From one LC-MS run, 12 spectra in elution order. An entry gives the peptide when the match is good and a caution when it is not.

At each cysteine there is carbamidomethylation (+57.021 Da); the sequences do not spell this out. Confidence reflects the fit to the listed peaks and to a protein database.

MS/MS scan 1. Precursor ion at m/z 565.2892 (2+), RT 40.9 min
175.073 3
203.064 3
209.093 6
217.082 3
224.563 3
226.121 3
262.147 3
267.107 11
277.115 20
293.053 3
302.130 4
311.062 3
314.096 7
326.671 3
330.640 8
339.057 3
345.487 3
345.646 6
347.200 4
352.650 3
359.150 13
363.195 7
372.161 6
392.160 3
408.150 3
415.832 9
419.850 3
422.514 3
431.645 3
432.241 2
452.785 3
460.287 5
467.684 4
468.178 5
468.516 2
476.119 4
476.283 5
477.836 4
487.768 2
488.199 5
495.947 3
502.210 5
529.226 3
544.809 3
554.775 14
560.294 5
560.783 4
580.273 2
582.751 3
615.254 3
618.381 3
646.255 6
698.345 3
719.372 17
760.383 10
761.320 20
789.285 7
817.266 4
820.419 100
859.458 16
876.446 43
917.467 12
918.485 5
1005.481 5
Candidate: SDRIPELGDK
Match confidence: toss-up
Marked peaks: 175.073 [a2], 203.064 [b2], 302.130 [y3-NH3], 432.241 [y4], 698.345 [b6]

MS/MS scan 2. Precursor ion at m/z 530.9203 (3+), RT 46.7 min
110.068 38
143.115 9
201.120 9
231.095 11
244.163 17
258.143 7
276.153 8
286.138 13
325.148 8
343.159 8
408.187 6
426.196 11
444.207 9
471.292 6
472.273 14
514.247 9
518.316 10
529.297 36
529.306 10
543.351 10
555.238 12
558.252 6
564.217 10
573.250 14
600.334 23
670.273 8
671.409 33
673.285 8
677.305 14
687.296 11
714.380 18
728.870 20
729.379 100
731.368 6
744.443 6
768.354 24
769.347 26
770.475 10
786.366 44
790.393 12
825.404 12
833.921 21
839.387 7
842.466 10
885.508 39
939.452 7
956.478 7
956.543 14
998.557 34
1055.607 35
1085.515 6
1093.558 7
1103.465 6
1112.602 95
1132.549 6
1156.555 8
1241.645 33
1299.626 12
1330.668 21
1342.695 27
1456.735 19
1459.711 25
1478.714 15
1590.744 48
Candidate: MEDEKDWNPVVTK
Match confidence: very likely
Monoisotopic mass: 1589.7396 Da | Intensity explained: 10% | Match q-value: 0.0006 | Order taken from the database: D3-N8, P9-K13
Marked peaks: 543.351 [y5], 564.217 [b9-H2O++], 1330.668 [y11], 1459.711 [y12], 1590.744 [prec]

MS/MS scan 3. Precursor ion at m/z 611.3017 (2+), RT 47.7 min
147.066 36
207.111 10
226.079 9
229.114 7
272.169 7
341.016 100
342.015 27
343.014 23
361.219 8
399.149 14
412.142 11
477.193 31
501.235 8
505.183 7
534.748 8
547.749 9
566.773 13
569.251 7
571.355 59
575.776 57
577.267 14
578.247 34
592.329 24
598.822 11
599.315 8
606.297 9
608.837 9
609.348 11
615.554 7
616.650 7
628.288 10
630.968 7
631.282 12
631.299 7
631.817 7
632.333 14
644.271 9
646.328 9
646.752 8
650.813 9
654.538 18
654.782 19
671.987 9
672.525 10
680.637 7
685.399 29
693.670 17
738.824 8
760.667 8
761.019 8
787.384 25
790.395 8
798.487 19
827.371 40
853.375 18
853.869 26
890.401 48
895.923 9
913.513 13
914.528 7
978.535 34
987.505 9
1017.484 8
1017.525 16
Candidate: YASIPDEDAIK
Match confidence: toss-up
Marked peaks: 207.111 [a2], 787.384 [y7], 987.505 [y9]

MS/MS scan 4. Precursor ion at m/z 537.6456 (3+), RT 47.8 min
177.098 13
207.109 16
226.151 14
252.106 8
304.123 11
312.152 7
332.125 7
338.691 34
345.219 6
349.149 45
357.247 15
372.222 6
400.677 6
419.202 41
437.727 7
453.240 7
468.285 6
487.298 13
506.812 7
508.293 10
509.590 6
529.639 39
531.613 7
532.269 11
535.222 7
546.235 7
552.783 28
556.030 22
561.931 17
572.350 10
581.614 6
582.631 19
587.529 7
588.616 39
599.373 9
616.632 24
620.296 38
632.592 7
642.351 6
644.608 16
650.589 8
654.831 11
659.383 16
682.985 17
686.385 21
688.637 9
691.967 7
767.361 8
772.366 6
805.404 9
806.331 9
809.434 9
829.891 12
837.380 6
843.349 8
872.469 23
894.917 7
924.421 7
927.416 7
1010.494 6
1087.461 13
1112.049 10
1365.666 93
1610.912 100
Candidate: KEIKPENLSLLNGR
Match confidence: toss-up
Marked peaks: 572.350 [y5], 642.351 [y6-NH3], 659.383 [y6], 1610.912 [prec]

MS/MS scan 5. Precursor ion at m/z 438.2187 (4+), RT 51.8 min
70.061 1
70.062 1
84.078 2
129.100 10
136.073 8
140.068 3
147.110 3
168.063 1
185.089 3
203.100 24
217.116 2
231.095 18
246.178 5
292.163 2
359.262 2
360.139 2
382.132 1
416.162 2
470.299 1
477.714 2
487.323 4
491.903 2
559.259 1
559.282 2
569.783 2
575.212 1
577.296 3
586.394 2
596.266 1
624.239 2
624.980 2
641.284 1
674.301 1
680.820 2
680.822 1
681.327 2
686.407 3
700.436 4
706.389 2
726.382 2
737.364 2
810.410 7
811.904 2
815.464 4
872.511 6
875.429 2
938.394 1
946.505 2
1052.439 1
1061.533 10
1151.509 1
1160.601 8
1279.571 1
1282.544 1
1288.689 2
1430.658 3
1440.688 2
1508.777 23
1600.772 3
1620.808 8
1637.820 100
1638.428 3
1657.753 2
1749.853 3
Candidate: LYIHEDIADKFEEK
Match confidence: very likely
Monoisotopic mass: 1748.8621 Da | Intensity explained: 17% | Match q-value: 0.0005 | Order taken from the database: L1-Y2, H4-F11
Marked peaks: 129.100 [y1-H2O], 136.073 [immonium Y], 147.110 [y1], 203.100 [y3++], 491.903 [y12+++], 680.822 [y11++], 681.327 [y11++ 13C], 737.364 [y12++], 875.429 [prec++], 1749.853 [prec]

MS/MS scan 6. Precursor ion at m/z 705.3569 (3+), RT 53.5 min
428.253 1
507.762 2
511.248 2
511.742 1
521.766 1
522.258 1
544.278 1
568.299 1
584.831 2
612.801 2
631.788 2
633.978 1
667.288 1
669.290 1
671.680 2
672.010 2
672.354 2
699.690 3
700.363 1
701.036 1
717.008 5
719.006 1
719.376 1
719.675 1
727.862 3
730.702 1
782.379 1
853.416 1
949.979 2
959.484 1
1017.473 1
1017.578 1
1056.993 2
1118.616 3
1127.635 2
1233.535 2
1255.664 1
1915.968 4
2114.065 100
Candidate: TPDGNQFVHTLNGTAIATTR
Match confidence: toss-up
Marked peaks: 671.680 [y19+++], 672.010 [y19+++ 13C], 699.690 [prec-NH3+++], 949.979 [y18-NH3++], 1017.578 [y10], 1118.616 [y11], 1255.664 [y12], 1915.968 [y18], 2114.065 [prec]

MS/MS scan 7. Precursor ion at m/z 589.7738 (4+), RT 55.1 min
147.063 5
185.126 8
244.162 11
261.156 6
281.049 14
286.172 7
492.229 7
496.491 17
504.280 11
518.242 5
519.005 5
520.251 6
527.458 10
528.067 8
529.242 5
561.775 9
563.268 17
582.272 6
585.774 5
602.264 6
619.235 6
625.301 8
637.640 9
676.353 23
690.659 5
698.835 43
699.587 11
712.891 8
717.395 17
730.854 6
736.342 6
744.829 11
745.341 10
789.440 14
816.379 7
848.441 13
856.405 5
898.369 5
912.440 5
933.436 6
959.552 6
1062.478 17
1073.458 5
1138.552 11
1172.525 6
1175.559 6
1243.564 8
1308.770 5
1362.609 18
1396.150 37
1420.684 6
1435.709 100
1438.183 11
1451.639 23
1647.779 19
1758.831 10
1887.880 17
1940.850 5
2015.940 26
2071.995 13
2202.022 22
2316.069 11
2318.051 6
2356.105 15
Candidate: LHDYLEADNFVNNDLNNAHK
Match confidence: toss-up
Marked peaks: 520.251 [y9++], 529.242 [b4], 1138.552 [y10], 1887.880 [b16], 2356.105 [prec]

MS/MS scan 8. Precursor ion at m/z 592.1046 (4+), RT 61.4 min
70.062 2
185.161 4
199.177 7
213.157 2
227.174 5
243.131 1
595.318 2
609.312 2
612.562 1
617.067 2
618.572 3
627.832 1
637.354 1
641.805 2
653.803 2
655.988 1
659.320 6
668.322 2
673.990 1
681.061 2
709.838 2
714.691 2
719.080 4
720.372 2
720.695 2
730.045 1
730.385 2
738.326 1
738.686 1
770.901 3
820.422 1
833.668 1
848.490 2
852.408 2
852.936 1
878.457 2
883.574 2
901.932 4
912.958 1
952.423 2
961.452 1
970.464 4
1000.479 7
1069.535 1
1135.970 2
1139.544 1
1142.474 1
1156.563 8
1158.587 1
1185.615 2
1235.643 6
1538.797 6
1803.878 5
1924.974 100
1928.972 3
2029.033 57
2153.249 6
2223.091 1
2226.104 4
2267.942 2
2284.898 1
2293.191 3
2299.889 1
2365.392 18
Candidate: IVIARPPFSSTAEITAVRPVIK
Match confidence: toss-up
Marked peaks: 213.157 [b2], 637.354 [b18+++], 883.574 [y8], 2153.249 [y20], 2365.392 [prec]

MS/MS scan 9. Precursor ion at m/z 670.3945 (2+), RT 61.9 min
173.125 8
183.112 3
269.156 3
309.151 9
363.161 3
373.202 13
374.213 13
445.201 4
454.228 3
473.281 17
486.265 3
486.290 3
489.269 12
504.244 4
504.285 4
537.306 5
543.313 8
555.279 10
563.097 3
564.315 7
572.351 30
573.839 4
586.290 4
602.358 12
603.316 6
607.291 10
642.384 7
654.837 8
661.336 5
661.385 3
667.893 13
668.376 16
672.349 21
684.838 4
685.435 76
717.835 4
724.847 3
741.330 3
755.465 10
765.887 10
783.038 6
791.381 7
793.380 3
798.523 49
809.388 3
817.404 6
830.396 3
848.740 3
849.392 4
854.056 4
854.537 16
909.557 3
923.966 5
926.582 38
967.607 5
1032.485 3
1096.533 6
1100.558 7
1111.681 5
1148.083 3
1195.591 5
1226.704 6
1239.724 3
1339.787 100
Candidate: IDGSIVLVGLPEK
Match confidence: very likely
Monoisotopic mass: 1338.7759 Da | Intensity explained: 27% | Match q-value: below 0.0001 | Taxon: Cuniculiplasma divulgatum | Order taken from the database: G3-S4, P11-K13
Marked peaks: 373.202 [y3], 486.265 [b5], 486.290 [y4], 543.313 [y5], 642.384 [y6], 661.385 [prec-H2O++], 755.465 [y7], 854.537 [y8], 967.607 [y9], 1111.681 [y11], 1226.704 [y12], 1339.787 [prec]

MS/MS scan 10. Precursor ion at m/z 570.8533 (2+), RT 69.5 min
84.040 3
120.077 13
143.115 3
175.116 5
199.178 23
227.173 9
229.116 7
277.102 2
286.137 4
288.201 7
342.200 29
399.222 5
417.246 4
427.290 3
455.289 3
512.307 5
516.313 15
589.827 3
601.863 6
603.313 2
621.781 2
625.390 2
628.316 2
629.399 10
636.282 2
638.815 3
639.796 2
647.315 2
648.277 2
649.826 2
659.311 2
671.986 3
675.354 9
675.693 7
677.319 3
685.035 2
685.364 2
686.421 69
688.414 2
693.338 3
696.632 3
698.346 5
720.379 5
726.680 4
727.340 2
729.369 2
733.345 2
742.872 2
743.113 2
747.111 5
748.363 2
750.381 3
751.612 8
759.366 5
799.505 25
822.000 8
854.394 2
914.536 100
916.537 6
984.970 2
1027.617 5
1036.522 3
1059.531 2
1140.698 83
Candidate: LLDLGIVEIR
Match confidence: near certain
Monoisotopic mass: 1139.6914 Da | Intensity explained: 72% | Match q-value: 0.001 | Taxon: Cuniculiplasma divulgatum | Order taken from the database: none
Marked peaks: 175.116 [y1], 199.178 [a2], 227.173 [b2], 286.137 [internal-DLG], 288.201 [y2], 342.200 [b3], 399.222 [internal-LDLG], 417.246 [y3], 427.290 [a4], 455.289 [b4], 512.307 [b5], 516.313 [y4], 625.390 [b6], 629.399 [y5], 686.421 [y6], 799.505 [y7], 914.536 [y8], 1027.617 [y9], 1140.698 [prec]

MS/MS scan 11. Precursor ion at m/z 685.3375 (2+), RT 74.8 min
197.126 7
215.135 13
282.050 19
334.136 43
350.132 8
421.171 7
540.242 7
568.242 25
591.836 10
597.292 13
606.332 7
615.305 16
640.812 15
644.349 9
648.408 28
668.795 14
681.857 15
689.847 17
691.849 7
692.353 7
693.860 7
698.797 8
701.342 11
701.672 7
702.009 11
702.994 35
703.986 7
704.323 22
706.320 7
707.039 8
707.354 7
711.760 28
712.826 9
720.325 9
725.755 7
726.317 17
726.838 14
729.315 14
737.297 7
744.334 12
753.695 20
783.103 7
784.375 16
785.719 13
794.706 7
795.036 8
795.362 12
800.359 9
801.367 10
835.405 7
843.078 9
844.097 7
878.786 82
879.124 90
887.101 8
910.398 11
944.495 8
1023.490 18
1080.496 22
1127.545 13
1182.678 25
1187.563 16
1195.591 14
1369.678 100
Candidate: ELTEIMEFVMK
Match confidence: toss-up
Marked peaks: 215.135 [a2], 784.375 [y6], 1127.545 [y9], 1369.678 [prec]

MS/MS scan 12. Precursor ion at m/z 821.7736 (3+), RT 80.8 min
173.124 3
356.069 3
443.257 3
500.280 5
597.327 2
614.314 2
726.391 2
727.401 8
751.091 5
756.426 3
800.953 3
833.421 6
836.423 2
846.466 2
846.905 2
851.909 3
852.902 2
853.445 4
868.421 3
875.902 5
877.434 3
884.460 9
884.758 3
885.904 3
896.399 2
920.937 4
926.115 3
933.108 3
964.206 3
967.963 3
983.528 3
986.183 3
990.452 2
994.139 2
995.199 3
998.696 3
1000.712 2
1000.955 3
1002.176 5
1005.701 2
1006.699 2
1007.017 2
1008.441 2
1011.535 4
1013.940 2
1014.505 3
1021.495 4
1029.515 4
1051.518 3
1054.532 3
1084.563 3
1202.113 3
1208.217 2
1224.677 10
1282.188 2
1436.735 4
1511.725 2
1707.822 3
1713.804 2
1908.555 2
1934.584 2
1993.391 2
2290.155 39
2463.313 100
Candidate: TVNPDEVLLVIDATVGQQAGPQAK
Match confidence: toss-up
Marked peaks: 443.257 [y4], 500.280 [y5], 846.466 [y17-NH3++], 884.460 [y9], 983.528 [y10], 1084.563 [y11], 2463.313 [prec]

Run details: Material from Cuniculiplasma divulgatum was analysed. Cells bead-beaten in ammonium bicarbonate with protease inhibitors; RapiGest denaturation, DTT/iodoacetamide, overnight trypsin digestion; glycophosphorylase B standard spiked; nanoACQUITY UPLC with SYNAPT G2-Si label-free quantification. The sample: strain: S5 (JCM 30642T); material: cells; medium: modified DSMZ medium 88. The digest was prepared with trypsin.